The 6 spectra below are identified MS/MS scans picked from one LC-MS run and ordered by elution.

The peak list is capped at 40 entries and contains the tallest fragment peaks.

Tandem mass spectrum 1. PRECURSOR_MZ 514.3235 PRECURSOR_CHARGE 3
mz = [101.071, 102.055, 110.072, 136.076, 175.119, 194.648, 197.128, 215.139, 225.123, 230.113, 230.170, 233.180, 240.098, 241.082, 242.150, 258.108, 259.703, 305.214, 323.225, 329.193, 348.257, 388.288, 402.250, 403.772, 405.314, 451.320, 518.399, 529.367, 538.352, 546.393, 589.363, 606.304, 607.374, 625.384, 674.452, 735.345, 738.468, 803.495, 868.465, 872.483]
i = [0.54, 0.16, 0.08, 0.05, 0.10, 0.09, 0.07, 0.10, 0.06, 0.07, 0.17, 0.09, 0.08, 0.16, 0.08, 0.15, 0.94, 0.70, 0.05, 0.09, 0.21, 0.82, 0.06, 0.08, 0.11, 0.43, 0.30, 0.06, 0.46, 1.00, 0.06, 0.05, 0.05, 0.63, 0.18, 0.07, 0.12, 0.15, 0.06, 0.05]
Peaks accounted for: 451.32 y1 +K[TMTpro], 538.35 y2 +S, 625.38 y3 +S, 738.47 y4 +L, 546.39 b2 +K[TMTpro]L, 674.45 b3 +Q, 803.50 b4 +E, 402.25 b4²⁺, 607.37 y3-H2O, 529.37 b2-NH3, 405.31 a1, 518.40 a2, 230.11 int QE-CO, 240.10 int QE-H2O, 242.15 int LQ, 258.11 int QE, 101.07 imm Q, 102.06 imm E, 305.21 tag ion
Top hit: K[TMTpro]LQELSSK[TMTpro]
Estimated confidence: very likely
Lower-ranked matches: [TMTpro]-KLQELSSK[TMTpro] - long shot
Localization is not certain.
Calculated monoisotopic mass: 1539.9481 Da
Backbone bonds with an ion: 6 of 7
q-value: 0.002
Protein match: Fatty acid synthase (FASN, P49327)
Residues the ladder does not order: K1-L2

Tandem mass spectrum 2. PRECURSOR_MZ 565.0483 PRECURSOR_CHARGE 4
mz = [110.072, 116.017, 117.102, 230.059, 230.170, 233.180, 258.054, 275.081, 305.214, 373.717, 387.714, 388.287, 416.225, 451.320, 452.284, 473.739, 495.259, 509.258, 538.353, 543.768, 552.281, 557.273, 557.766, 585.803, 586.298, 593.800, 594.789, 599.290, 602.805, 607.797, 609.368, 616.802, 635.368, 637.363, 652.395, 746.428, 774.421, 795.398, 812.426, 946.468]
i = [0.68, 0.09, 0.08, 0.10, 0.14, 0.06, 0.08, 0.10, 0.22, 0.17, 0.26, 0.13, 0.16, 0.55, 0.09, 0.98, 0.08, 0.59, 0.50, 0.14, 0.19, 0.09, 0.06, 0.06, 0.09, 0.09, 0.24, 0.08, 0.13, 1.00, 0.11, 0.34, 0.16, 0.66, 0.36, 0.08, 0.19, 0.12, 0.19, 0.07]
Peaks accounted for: 451.32 y1 +K[TMTpro], 538.35 y2 +S, 652.40 y3 +N, 812.43 y4 +C[Carbamidomethyl], 452.28 b1 +[TMTpro]-F, 637.36 b3 +NA, 774.42 b4 +H, 387.71 b4²⁺, 416.23 b5²⁺ +G, 946.47 b6 +D, 473.74 b6²⁺, 509.26 b7²⁺ +A, 616.80 b9²⁺ +NT, 635.37 y3-NH3, 795.40 y4-NH3, 557.27 b8-H2O²⁺, 557.77 b8-NH3²⁺, 607.80 b9-H2O²⁺, 609.37 a3, 746.43 a4, 275.08 int C[Carbamidomethyl]N, 110.07 imm H, 305.21 tag ion
Top hit: [TMTpro]-FNAHGDANTIVC[Carbamidomethyl]NSK[TMTpro] picked at isotope +1
Estimated confidence: near certain
Calculated monoisotopic mass: 2255.1614 Da
Backbone bonds with an ion: 11 of 14
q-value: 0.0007
Protein match: Galectin-1 (LGALS1, P09382)
Residues the ladder does not order: N2-A3, N8-T9, I10-V11

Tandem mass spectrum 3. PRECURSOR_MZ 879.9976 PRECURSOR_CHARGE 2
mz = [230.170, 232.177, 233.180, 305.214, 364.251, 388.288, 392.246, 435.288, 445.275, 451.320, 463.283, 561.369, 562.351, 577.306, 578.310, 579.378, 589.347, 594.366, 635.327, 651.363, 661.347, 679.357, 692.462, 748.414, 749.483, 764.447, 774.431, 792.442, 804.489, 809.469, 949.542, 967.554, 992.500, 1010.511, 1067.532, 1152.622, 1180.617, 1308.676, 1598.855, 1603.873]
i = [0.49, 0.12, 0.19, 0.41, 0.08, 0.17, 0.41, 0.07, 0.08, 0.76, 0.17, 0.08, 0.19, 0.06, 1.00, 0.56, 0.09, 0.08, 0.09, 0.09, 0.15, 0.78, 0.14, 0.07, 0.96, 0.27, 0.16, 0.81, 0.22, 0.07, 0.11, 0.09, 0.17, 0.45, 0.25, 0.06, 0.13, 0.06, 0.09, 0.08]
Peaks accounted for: 451.32 y1 +K[TMTpro], 579.38 y2 +Q, 692.46 y3 +I, 749.48 y4 +G, 967.55 y5 +W[Dioxidation], 392.25 b1 +[TMTpro]-S, 463.28 b2 +A, 578.31 b3 +D, 679.36 b4 +T, 792.44 b5 +L, 1010.51 b6 +W[Dioxidation], 1067.53 b7 +G, 1180.62 b8 +I, 1308.68 b9 +Q, 561.37 y2-H2O, 562.35 y2-NH3, 445.28 b2-H2O, 661.35 b4-H2O, 774.43 b5-H2O, 992.50 b6-H2O, 364.25 a1, 435.29 a2, 651.36 a4, 764.45 a5, 1152.62 a8, 305.21 tag ion
Top hit: [TMTpro]-SADTLW[Dioxidation]GIQK[TMTpro]
Estimated confidence: very likely
Calculated monoisotopic mass: 1757.9809 Da
Backbone bonds with an ion: 9 of 9
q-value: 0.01
Protein match: L-lactate dehydrogenase A chain (LDHA, P00338)
Residues the ladder does not order: none

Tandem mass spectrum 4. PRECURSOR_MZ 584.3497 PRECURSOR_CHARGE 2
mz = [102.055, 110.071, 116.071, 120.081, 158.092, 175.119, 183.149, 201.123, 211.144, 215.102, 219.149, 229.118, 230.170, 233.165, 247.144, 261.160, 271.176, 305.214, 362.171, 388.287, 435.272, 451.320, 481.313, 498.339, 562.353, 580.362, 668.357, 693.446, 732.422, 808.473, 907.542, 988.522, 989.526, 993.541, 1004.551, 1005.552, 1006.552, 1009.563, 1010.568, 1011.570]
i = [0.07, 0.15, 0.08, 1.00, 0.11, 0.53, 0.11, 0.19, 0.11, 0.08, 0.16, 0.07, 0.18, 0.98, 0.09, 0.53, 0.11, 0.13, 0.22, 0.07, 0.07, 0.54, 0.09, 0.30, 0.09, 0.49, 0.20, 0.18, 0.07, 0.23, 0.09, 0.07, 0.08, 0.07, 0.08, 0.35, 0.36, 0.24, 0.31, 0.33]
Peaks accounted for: 451.32 y1 +K[TMTpro], 580.36 y2 +E, 693.45 y3 +I, 808.47 y4 +D, 907.54 y5 +V, 261.16 b2 +IF, 562.35 y2-H2O, 233.17 a2, 201.12 int DI-CO, 215.10 int VD, 219.15 int FV-CO, 229.12 int DI, 247.14 int FV, 362.17 int FVD, 102.06 imm E, 120.08 imm F, 305.21 tag ion
Top hit: IFVDIEK[TMTpro]
Estimated confidence: near certain
Calculated monoisotopic mass: 1166.6872 Da
Backbone bonds with an ion: 5 of 6
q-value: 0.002
Protein match: Glycogen phosphorylase, liver form (PYGL, P06737)
Residues the ladder does not order: I1-F2

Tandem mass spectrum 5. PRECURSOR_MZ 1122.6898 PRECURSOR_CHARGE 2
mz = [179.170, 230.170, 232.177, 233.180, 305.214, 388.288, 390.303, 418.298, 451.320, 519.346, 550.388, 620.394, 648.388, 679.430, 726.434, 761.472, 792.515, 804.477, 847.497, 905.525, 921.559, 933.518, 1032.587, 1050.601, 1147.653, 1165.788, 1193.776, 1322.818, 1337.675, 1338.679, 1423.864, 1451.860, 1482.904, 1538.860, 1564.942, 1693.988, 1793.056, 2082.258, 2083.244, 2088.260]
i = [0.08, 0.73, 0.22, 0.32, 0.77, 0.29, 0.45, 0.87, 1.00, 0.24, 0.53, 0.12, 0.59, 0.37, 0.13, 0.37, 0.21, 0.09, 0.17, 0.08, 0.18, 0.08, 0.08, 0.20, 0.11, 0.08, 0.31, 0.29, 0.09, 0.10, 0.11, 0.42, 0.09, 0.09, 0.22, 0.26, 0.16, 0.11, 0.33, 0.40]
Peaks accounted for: 451.32 y1 +K[TMTpro], 550.39 y2 +V, 679.43 y3 +E, 792.52 y4 +I, 921.56 y5 +E, 1050.60 y6 +E, 1482.90 y7 +K[TMTpro], 418.30 b1 +[TMTpro]-I, 519.35 b2 +T, 648.39 b3 +E, 761.47 b4 +L, 1193.78 b5 +K[TMTpro], 1322.82 b6 +E, 1451.86 b7 +E, 726.43 b7²⁺, 1564.94 b8 +I, 1693.99 b9 +E, 847.50 b9²⁺, 1793.06 b10 +V, 1032.59 y6-H2O, 390.30 a1, 620.39 a3, 1423.86 a7, 804.48 int ELK[TMTpro]E, 305.21 tag ion
Top hit: [TMTpro]-ITELK[TMTpro]EEIEVK[TMTpro] picked at isotope +1
Estimated confidence: near certain
Calculated monoisotopic mass: 2242.3606 Da
Backbone bonds with an ion: 10 of 10
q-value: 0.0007
Protein match: Prefoldin subunit 4 (PFDN4, Q9NQP4)
Residues the ladder does not order: none

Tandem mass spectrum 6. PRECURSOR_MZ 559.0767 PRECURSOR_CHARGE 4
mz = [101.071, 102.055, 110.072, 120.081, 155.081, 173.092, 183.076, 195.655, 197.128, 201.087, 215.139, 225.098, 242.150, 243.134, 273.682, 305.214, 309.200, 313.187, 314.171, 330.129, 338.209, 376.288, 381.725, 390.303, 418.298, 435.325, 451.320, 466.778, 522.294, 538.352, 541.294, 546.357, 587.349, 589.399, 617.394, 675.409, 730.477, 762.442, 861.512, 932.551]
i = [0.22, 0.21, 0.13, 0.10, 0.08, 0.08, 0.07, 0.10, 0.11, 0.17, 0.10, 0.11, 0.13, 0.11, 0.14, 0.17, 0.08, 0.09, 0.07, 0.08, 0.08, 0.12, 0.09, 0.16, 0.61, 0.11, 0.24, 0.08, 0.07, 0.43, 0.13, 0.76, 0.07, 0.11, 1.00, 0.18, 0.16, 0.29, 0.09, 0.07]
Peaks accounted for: 451.32 y1 +K[TMTpro], 538.35 y2 +S, 675.41 y3 +H, 338.21 y3²⁺, 762.44 y4 +S, 381.73 y4²⁺, 861.51 y5 +V, 932.55 y6 +A, 466.78 y6²⁺, 587.35 y8²⁺ +LQ, 418.30 b1 +[TMTpro]-I, 546.36 b2 +Q, 617.39 b3 +A, 730.48 b4 +L, 522.29 y7-NH3²⁺, 390.30 a1, 589.40 a3, 173.09 int EA-CO, 183.08 int EA-H2O, 201.09 int EA, 215.14 int LE-CO, 225.10 int SH, 242.15 int LQ, 243.13 int LE, 313.19 int QAL, 314.17 int ALE, 330.13 int EAE, 101.07 imm Q, 102.06 imm E, 110.07 imm H, 305.21 tag ion
Top hit: [TMTpro]-IQALEAELQAVSHSK[TMTpro] picked at isotope +1
Estimated confidence: near certain
Calculated monoisotopic mass: 2231.2771 Da
Backbone bonds with an ion: 11 of 14
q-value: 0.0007
Protein match: Golgin subfamily A member 3 (GOLGA3, Q08378)
Residues the ladder does not order: E5-E7, L8-Q9

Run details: The sample was taken from Homo sapiens. Time-resolved IMPRINTS-CETSA (thermal shift proteomics) study of PC3 prostate cancer cells treated with 1 mM gemfibrozil, to find proteins whose thermal stability changes over time after treatment. DMSO control and four treatment times (30 min, 2 h, 6 h, 12 h) in three biological replicates were TMT16-multiplexed per heating temperature and fractionated before LC-MS. The digest was prepared with trypsin. These are HCD spectra acquired on Q Exactive.